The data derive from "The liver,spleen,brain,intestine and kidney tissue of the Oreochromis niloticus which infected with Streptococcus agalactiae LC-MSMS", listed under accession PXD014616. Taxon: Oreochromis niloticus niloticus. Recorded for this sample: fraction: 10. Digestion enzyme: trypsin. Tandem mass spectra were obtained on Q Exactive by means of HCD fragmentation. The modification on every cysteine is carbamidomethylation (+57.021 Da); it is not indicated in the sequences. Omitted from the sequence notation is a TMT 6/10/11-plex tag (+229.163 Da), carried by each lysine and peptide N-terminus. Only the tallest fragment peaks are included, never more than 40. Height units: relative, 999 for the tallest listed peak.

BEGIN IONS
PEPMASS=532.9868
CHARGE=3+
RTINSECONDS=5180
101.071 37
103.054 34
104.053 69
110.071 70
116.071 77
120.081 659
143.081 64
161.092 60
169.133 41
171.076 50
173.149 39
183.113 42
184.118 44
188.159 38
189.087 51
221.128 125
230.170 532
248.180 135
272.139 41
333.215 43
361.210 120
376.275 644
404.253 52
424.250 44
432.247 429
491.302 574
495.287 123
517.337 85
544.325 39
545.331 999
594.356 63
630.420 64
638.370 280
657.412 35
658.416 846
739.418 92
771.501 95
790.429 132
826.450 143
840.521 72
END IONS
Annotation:
376.28 → y1 +K
491.30 → y2 +D
638.37 → y3 +F
739.42 → y4 +T
826.45 → y5 +S
361.21 → b1 +M
432.25 → b2 +A
545.33 → b3 +L
658.42 → b4 +L
771.50 → b5 +I
840.52 → b6-H2O
333.22 → a1
404.25 → a2
517.34 → a3
630.42 → a4
161.09 → int. ST-CO
171.08 → int. ST-H2O
189.09 → int. ST
104.05 → Imm-M
120.08 → Imm-F
230.17 → cleaved tag
Top candidate: MALLISTFDK, probability 99%
Calculated mass: 1595.9362 Da
Error: +1.5 ppm
Intensity explained: 83%
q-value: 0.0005
Taxon: Oreochromis niloticus
Peptide ends: one end was not made by the enzyme